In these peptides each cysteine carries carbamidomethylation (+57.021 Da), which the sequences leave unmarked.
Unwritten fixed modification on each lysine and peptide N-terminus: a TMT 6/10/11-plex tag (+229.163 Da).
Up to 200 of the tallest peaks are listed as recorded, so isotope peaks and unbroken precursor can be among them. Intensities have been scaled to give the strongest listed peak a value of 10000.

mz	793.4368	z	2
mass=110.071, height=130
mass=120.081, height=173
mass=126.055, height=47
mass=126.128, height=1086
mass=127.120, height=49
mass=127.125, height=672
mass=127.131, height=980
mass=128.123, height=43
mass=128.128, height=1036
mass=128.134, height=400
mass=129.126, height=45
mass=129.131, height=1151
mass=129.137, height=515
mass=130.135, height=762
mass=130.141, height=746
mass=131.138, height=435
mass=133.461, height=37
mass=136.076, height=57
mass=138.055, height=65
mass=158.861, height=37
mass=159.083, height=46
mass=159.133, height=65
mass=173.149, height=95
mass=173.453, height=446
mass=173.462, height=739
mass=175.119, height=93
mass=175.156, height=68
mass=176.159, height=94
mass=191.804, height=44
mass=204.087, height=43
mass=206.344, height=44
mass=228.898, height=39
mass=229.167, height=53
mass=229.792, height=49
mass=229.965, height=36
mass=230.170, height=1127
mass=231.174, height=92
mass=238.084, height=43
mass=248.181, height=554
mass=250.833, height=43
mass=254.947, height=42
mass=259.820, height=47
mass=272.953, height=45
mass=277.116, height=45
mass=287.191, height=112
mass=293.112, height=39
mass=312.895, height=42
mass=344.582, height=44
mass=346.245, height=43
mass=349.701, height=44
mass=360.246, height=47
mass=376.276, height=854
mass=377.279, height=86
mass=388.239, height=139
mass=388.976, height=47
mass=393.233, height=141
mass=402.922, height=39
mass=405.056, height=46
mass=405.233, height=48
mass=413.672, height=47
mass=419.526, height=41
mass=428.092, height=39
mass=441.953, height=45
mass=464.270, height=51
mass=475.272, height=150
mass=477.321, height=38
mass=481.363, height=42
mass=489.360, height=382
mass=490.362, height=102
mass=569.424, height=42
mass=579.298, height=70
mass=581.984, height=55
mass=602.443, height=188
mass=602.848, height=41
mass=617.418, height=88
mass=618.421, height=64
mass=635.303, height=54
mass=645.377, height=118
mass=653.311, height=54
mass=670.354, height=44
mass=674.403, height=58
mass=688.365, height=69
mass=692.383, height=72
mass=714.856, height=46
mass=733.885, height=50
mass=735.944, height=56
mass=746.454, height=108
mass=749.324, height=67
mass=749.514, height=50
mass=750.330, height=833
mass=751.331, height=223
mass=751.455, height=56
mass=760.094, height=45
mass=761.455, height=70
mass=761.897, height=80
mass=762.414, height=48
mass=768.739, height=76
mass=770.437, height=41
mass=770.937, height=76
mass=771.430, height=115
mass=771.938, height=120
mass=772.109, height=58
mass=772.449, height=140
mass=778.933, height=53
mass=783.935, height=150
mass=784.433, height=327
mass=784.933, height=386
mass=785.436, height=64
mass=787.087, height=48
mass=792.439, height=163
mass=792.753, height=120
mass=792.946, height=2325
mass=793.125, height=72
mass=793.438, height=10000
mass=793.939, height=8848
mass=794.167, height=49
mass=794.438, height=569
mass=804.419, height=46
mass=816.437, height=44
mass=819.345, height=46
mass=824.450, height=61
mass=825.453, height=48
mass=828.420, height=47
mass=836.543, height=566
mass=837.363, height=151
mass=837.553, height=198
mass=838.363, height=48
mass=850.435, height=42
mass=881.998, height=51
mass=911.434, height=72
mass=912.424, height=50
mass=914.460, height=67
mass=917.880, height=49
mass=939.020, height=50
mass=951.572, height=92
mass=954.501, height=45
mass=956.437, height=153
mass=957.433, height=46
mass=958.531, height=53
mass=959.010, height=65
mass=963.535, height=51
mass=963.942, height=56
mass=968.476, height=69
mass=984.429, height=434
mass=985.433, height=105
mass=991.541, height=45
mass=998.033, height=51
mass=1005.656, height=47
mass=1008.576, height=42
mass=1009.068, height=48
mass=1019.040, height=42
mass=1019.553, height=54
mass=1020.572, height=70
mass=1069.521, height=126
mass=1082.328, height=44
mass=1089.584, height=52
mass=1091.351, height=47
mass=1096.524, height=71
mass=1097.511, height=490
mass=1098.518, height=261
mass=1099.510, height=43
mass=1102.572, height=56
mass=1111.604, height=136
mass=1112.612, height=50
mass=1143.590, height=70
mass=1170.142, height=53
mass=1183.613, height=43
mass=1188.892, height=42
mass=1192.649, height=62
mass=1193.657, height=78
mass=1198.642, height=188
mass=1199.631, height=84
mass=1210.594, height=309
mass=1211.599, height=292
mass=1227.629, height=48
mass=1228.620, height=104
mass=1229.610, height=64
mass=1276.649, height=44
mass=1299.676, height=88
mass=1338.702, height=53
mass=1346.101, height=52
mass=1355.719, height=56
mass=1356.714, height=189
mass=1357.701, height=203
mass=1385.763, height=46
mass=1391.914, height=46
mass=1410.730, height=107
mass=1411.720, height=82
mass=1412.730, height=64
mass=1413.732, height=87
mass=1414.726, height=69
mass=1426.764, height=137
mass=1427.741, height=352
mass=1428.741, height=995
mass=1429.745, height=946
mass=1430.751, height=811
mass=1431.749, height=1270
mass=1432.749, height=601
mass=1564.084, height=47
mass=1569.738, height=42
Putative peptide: GTSCN[+0.9840]SFLLK [high]
Chemical formula: C64[13C]8H118N14[15N]2O21S
Precursor mass error: +0.2 ppm
Bond coverage: 9 of 9
Protein match: Cocaine- and amphetamine-regulated transcript protein (CARTPT, Q16568)
Residues: 105-114
Taxon: Homo sapiens
Measured neutral mass: 1584.859 Da
Explained peaks:
y1	376.276
y2	489.360
y3	602.443
y4	749.514
y5	836.543
y6	951.572
y7	1111.604
y8	1198.642
y9	1299.676
b1	287.191
b2	388.239
b3	475.272
b4	635.303
b5	750.330
b6	837.363
b7	984.429
b8	1097.511
b9	1210.594
b6-H2O	819.345
a2	360.246
a7	956.437
a8	1069.521
precursor-H2O²⁺	784.433
precursor²⁺	793.438
imm F	120.081
intact tag	230.170
tag reporter	126.128
tag reporter	127.120
tag reporter	127.125
tag reporter	127.131
tag reporter	128.123
tag reporter	128.128
tag reporter	128.134
tag reporter	129.126
tag reporter	129.131
tag reporter	129.137
tag reporter	130.135
tag reporter	130.141
tag reporter	131.138
intact tag+i	231.174
y1+i	377.279
y2+i	490.362
b5+i	751.331
precursor-H2O²⁺+i	784.933
precursor-H2O²⁺+2i	785.436
precursor²⁺+i	793.939
precursor²⁺+2i	794.438
y5+i	837.553
b6+i	838.363
a7+i	957.433
b7+i	985.433
b8+i	1098.518
y7+i	1112.612
b9+i	1211.599

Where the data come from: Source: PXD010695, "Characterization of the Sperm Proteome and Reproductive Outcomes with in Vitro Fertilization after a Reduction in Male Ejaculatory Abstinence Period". organism=Homo sapiens. Conditions of this sample: material: sperm from semen; clinical group: normal. Proteins were proteolysed with trypsin. Mass spectrometer Orbitrap Fusion, fragmentation HCD.